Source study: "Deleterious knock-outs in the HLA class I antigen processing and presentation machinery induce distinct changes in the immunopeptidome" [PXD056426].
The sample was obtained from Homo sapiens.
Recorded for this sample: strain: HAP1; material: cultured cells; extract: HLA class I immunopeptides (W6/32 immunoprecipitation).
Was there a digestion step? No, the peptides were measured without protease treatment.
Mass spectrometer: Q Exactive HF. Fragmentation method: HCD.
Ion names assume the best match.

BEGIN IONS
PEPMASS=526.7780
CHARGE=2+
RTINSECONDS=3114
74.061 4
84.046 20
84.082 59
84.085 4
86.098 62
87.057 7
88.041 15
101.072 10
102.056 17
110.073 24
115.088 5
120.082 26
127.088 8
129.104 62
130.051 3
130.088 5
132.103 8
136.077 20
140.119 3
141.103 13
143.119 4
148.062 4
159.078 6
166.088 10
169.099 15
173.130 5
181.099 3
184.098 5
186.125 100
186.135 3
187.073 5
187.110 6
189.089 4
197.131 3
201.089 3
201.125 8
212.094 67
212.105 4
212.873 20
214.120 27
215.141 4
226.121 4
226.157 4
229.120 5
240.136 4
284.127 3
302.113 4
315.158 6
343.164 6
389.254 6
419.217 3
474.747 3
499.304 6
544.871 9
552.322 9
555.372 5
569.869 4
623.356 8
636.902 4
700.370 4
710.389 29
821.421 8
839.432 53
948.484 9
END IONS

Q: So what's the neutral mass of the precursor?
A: 1051.541 Da, which is the difference m/z − 1.00728 multiplied by 2.

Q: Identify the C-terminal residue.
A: Leucine or isoleucine (L/I)

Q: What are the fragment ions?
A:
| m/z | ion |
|---|---|
| 132.103 | y(1) +L |
| 389.254 | y(3) +RT |
| 552.322 | y(4) +Y |
| 623.356 | y(5) +A |
| 710.389 | y(6) +S |
| 839.432 | y(7) +E |
| 214.120 | b(2) +NV |
| 343.164 | b(3) +E |
| 215.141 | y(2)-18 |
| 821.421 | y(7)-18 |
| 87.057 | a(1) |
| 186.125 | a(2) |
| 159.078 | SA internal |
| 201.125 | VE-28 internal |
| 229.120 | VE internal |
| 74.061 | imm T |
| 84.046 | imm E-18 |
| 86.098 | imm L/I |
| 102.056 | imm E |
| 136.077 | imm Y |

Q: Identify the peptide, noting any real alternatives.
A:
1. NVESAYRTL, probability 99%

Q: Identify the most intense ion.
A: At m/z 186.125: a(2), corresponding to the first 2 residues (NV), charge 1+, minus CO.

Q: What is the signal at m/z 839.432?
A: The ion observed at m/z 839.432 is y(7). It represents the last 7 residues (ESAYRTL), charge 1+.